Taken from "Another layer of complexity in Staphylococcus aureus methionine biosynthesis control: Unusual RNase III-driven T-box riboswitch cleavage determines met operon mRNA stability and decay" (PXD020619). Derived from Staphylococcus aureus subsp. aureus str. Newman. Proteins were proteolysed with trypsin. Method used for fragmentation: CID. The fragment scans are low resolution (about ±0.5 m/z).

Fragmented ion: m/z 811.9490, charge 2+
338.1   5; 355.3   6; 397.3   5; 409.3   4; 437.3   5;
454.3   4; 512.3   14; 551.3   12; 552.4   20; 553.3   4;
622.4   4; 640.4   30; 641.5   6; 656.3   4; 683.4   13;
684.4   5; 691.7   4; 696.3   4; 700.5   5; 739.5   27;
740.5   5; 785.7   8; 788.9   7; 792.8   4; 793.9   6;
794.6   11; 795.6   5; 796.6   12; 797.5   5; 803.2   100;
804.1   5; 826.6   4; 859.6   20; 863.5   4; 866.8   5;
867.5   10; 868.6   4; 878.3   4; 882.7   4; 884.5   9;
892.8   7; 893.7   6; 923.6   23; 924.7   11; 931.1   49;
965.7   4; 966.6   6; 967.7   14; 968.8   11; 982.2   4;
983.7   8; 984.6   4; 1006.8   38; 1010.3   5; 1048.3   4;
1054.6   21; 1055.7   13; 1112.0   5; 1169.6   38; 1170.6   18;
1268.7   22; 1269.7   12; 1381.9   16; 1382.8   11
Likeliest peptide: QLLVDMIAVQDLEK[Label:13C(6)15N(2)] (prob. 99%)
Molecular formula: C65[13C]6H123N15[15N]2O23S
Monoisotopic mass: 1621.8840 Da
Error: -0.4 ppm
Bonds covered: 9 of 13
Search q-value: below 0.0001
Measured neutral mass: 1621.883 Da
Explained peaks:
338.1   5 [none]; 355.3   6 [b3]; 397.3   5 [y3]; 409.3   4 [none]; 437.3   5 [b4-NH3];
454.3   4 [b4]; 512.3   14 [y4]; 551.3   12 [b5-H2O]; 552.4   20 [b5-NH3]; 553.3   4 [b5-NH3 isotope];
622.4   4 [y5-H2O]; 640.4   30 [y5]; 641.5   6 [y5 isotope]; 656.3   4 [none]; 683.4   13 [b6-NH3];
684.4   5 [b6-NH3 isotope]; 691.7   4 [none]; 696.3   4 [none]; 700.5   5 [b6]; 739.5   27 [y6];
740.5   5 [y6 isotope]; 785.7   8 [none]; 788.9   7 [none]; 792.8   4 [none]; 793.9   6 [none];
794.6   11 [none]; 795.6   5 [none]; 796.6   12 [none]; 797.5   5 [none]; 803.2   100 [prec-H2O++];
804.1   5 [none]; 826.6   4 [none]; 859.6   20 [none]; 863.5   4 [none]; 866.8   5 [none];
867.5   10 [b8-NH3]; 868.6   4 [b8-NH3 isotope]; 878.3   4 [none]; 882.7   4 [none]; 884.5   9 [b8];
892.8   7 [none]; 893.7   6 [none]; 923.6   23 [y8]; 924.7   11 [y8 isotope]; 931.1   49 [none];
965.7   4 [b9-H2O]; 966.6   6 [b9-NH3]; 967.7   14 [none]; 968.8   11 [none]; 982.2   4 [none];
983.7   8 [b9]; 984.6   4 [b9 isotope]; 1006.8   38 [none]; 1010.3   5 [none]; 1048.3   4 [none];
1054.6   21 [y9]; 1055.7   13 [y9 isotope]; 1112.0   5 [none]; 1169.6   38 [y10]; 1170.6   18 [y10 isotope];
1268.7   22 [y11]; 1269.7   12 [y11 isotope]; 1381.9   16 [y12]; 1382.8   11 [y12 isotope]